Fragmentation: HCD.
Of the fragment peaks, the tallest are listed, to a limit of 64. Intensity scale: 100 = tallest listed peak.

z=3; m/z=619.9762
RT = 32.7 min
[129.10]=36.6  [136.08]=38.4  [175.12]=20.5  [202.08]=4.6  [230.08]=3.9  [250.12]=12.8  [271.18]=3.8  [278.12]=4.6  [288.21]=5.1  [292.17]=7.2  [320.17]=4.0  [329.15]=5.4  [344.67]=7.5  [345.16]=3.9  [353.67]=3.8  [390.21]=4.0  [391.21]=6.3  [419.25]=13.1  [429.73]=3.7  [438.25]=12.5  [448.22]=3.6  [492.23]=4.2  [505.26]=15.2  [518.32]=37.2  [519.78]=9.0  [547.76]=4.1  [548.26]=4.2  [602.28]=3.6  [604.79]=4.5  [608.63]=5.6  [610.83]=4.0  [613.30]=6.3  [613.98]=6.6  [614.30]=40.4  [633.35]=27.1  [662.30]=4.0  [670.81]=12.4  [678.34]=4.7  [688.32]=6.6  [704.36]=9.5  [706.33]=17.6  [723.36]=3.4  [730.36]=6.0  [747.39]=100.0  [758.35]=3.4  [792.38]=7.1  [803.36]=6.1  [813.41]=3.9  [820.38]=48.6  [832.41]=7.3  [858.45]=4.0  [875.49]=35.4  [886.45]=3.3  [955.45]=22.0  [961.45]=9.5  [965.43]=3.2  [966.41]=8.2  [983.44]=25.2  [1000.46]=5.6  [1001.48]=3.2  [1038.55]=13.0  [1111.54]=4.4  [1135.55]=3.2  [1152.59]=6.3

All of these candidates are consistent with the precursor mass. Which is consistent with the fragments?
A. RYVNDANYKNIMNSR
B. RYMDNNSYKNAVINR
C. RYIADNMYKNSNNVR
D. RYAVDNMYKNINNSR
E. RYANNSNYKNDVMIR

E fits best. The b and y ion matches total 3 for A, 3 for B, 2 for C, 3 for D and 22 for E.

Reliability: 99%
Labelled peaks:
| m/z | ion |
|---|---|
| 175.12 | y1+ +R |
| 288.21 | y2+ +I |
| 419.25 | y3+ +M |
| 518.32 | y4+ +V |
| 633.35 | y5+ +D |
| 747.39 | y6+ +N |
| 875.49 | y7+ +K |
| 438.25 | y7++ |
| 1038.55 | y8+ +Y |
| 519.78 | y8++ |
| 1152.59 | y9+ +N |
| 320.17 | b2+ +RY |
| 391.21 | b3+ +A |
| 505.26 | b4+ +N |
| 706.33 | b6+ +NS |
| 353.67 | b6++ |
| 820.38 | b7+ +N |
| 983.44 | b8+ +Y |
| 492.23 | b8++ |
| 1111.54 | b9+ +K |
| 613.30 | b10++ +N |
| 670.81 | b11++ +D |
| 271.18 | y2-NH3+ |
| 730.36 | y6-NH3+ |
| 858.45 | y7-NH3+ |
| 429.73 | y7-NH3++ |
| 688.32 | b6-H2O+ |
| 344.67 | b6-H2O++ |
| 803.36 | b7-NH3+ |
| 965.43 | b8-H2O+ |
| 966.41 | b8-NH3+ |
| 547.76 | b9-NH3++ |
| 604.79 | b10-NH3++ |
| 662.30 | b11-NH3++ |
| 678.34 | a6+ |
| 792.38 | a7+ |
| 955.45 | a8+ |
| 613.98 | precursor-H2O+++ |
| 614.30 | precursor-NH3+++ |
| 202.08 | int NS |
| 230.08 | int ND |
| 250.12 | int NY-CO |
| 278.12 | int NY |
| 292.17 | int YK |
| 329.15 | int NDV |
| 136.08 | imm. Y |
| 548.26 | b9-NH3++ M+1 |